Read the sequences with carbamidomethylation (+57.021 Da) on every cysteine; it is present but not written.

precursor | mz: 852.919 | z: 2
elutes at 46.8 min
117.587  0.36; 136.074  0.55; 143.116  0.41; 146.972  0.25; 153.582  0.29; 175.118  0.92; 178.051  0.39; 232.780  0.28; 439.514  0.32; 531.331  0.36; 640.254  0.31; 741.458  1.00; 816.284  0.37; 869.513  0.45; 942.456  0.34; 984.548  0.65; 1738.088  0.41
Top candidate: VAGFDCADQPLEVKR
Estimated probability: 90%
PTMs: only the fixed ones
Calculated mass: 1703.8301 Da
Intensity explained: 50%
Backbone bonds with an ion: 5 of 14
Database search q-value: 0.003
Protein match: ABC-type transport system, ATPase component (NITMOv2_1175, A0A0K2G9F7)
Location: 60-74
Protein's organism: Nitrospira moscoviensis
Measured neutral mass: 1703.823 Da
Residues whose order the peaks leave open: V1-A7, P10-L11, E12-K14
What each peak is: y1 (175.118) | y4 (531.331) | y6 (741.458) | y7 (869.513) | y8 (984.548) | a2 (143.116)

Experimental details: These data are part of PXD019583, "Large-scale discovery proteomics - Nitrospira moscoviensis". The sample originates from Nitrospira moscoviensis. The sample: run type: fraction series; strain: M-1; genome: NZ_CP011801.1; material: cells; medium: NOB mineral salts medium with nitrite; setting: membrane bioreactor, steady state; extract: soluble protein fraction, high pH reversed-phase fractionated; fraction: high pH fraction 3. Proteolysis: trypsin. Spectrometer: Q Exactive.